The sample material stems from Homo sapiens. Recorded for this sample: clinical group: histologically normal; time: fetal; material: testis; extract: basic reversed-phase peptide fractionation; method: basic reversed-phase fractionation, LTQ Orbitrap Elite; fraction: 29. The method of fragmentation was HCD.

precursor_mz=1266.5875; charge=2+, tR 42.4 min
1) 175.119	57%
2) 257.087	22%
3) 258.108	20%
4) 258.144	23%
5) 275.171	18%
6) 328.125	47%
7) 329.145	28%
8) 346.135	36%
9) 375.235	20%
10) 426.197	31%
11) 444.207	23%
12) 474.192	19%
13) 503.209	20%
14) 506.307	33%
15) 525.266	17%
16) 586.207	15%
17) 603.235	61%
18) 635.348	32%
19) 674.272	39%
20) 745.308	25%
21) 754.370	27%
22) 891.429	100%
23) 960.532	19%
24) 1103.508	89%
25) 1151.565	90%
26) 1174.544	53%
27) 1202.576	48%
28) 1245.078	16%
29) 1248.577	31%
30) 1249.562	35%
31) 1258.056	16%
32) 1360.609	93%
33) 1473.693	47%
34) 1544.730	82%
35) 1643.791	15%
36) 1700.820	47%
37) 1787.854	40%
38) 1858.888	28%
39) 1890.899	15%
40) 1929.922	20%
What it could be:
* (ac)-SSAQEEASGVALGEAPDHSYESLR (prob. 99%)
Mods: acetylation on the N-terminus
Calculated monoisotopic mass: 2531.1412 Da
Precursor error: +7.6 ppm
Protein's organism: Homo sapiens
Measured neutral mass: 2531.160 Da
Ions assigned:
  175.12 y1
  258.11 internal-QE
  329.15 internal-AQE
  375.24 y3
  754.37 y6
  891.43 y7
  1103.51 y9
  1174.54 y10
  1258.06 p-NH3^2
  1360.61 y12
  1473.69 y13
  1544.73 y14
  1643.79 y15
  1700.82 y16
  1787.85 y17
  1858.89 y18